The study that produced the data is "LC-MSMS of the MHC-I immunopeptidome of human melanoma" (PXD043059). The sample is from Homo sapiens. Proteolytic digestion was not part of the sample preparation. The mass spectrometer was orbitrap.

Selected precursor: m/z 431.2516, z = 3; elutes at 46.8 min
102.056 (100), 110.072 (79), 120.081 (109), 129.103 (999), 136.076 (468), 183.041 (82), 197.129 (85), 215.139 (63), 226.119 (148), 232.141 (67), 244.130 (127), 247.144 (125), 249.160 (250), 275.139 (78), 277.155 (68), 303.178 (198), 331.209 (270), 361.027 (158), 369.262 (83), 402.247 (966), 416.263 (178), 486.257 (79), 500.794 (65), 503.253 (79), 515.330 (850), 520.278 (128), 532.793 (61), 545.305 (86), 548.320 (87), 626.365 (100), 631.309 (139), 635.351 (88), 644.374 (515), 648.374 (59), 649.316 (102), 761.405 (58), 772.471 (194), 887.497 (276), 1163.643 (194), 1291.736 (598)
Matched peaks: 331.209 y3; 402.247 y4; 515.330 y5; 644.374 y6; 772.471 y7; 887.497 y8; 500.794 y9^2; 1163.643 y10; 520.278 b4; 648.374 b5; 626.365 y6-H2O; 275.139 b2-NH3; 503.253 b4-NH3; 1291.736 precursor; 244.130 int. DK; 249.160 int. YL-CO; 277.155 int. YL; 486.257 int. LDKE; 102.056 imm. E; 136.076 imm. Y
Putative IDs:
  KYLDKELAGRV, probability 0.99
Calculated monoisotopic mass: 1290.7296 Da
Error: +2.6 ppm
Bonds covered: 8 of 10
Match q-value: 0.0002
Protein: Golgi-associated PDZ and coiled-coil motif-containing protein (GOPC, Q9HD26)
Position in protein: 208-218
Species: Homo sapiens